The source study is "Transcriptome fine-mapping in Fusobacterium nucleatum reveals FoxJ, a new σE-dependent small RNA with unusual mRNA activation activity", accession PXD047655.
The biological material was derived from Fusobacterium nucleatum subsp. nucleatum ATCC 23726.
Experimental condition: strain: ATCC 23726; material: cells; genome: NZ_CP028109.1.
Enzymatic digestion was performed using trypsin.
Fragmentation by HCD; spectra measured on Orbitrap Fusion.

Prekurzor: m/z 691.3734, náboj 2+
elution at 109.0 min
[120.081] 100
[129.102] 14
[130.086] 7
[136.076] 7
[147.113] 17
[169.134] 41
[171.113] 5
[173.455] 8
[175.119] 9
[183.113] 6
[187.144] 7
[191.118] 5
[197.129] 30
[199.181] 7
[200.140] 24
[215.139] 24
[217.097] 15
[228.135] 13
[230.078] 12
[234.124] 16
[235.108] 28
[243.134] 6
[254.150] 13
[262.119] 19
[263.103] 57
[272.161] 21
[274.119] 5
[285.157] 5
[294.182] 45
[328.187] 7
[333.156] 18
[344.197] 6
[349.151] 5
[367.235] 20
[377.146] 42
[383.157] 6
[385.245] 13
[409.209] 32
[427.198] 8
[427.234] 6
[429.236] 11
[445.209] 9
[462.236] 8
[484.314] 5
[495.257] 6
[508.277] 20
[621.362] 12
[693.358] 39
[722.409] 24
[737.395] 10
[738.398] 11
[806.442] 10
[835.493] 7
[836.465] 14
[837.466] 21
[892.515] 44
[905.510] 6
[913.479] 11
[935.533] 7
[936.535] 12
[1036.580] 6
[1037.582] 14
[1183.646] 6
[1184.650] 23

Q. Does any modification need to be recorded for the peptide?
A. No modification to report.

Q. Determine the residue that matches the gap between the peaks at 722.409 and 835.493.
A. It works out to 113.084, which fits leucine or isoleucine (L/I) (residue mass 113.084).

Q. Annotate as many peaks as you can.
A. 120.081 (F immonium) | 129.102 (y1-H2O) | 130.086 (y1-NH3) | 147.113 (y1) | 171.113 (int. IG) | 187.144 (int. IT-CO) | 197.129 (int. IT-H2O) | 200.140 (int. NI-CO) | 215.139 (int. IT) | 228.135 (int. NI) | 230.078 (int. DN) | 235.108 (a2) | 254.150 (int. GIT-H2O) | 263.103 (b2) | 272.161 (int. GIT) | 285.157 (int. NIG) | 294.182 (y2) | 328.187 (int. LVD) | 349.151 (a3) | 377.146 (b3) | 385.245 (int. IGIT) | 409.209 (y3) | 429.236 (int. TLVD) | 508.277 (y4) | 621.362 (y5) | 722.409 (y6) | 835.493 (y7) | 892.515 (y8)

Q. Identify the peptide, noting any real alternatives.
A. FDNIGITLVDFK
P(correct): 99%
Alternative assignments: none

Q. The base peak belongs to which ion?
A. Ion: F immonium. m/z: 120.081. Corresponds to the immonium ion of phenylalanine.